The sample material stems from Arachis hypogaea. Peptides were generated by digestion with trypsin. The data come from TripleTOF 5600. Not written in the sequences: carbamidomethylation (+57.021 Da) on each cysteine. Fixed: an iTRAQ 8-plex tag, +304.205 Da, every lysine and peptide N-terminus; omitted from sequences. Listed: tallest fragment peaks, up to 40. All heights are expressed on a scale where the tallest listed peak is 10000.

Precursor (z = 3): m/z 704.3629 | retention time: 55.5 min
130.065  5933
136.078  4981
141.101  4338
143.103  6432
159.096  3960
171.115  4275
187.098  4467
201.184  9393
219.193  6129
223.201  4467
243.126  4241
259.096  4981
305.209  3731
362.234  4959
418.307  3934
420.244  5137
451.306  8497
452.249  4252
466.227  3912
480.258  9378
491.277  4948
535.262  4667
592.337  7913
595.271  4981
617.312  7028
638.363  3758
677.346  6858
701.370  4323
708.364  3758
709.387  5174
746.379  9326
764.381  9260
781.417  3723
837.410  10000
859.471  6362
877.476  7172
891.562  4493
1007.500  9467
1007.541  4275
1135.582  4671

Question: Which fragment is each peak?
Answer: b1+ at 362.234; y4+ at 480.258; b2+ at 491.277; b3+ at 677.346; y6+ at 708.364; b4-H2O+ at 746.379; b4+ at 764.381; y7+ at 837.410; b5-H2O+ at 859.471; b5+ at 877.476; y9+ at 1007.500; y10+ at 1135.582

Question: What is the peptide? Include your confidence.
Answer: GEWSIVQGLEIDAFSR
Confidence: high, 99%

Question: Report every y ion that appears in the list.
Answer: y4, y6, y7, y9 and y10.

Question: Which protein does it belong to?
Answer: Malate dehydrogenase (Ahy_A02g009486, A0A445EH47), residues 291 to 306; number of other genes with the same peptide: 1.